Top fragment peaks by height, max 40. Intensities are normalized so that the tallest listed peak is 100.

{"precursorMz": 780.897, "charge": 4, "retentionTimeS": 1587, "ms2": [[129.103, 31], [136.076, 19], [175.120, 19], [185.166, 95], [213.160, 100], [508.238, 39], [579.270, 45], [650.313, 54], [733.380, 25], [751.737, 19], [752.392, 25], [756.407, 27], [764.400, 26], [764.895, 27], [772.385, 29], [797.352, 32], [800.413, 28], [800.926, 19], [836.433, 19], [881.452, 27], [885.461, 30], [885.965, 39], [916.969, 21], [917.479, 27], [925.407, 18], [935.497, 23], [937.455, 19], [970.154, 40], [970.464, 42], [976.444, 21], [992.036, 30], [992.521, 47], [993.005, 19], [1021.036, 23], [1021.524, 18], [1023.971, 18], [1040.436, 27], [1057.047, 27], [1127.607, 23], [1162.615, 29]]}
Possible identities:
1. IVVAYDKTGKPITTHDLEVDGAM[Oxidation]AAWM[Oxidation]R | 90%
Formula: C137H218N36O43S2 | Share of listed intensity explained: 45% | Cleavages seen: 9 of 27 | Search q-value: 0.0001 | Taxon: Acididesulfobacillus acetoxydans | Order not fixed by the main ion series: I1-V2, V3-V19, W26-M27
Assigned peaks: immonium Y 136.08, y1 175.12, a2 185.17, b2 213.16, y3 508.24, y4 579.27, y5 650.31, b21^3 751.74, precursor-CH4SO^4 764.90, y6 797.35, y8 925.41, y26^3 970.15, y9 1040.44, b22^2 1162.62

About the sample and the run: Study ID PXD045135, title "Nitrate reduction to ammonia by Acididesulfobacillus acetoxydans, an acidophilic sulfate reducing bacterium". The sample originates from Acididesulfobacillus acetoxydans. Recorded for this sample: strain: DSM 29876; material: cells; medium: anoxic basal medium with glycerol and yeast extract; time: mid-exponential phase; treatment: nitrate as electron acceptor (20 mM nitrate). The proteins were cleaved with trypsin. Instrument: Orbitrap Exploris 480 (fragmentation by HCD).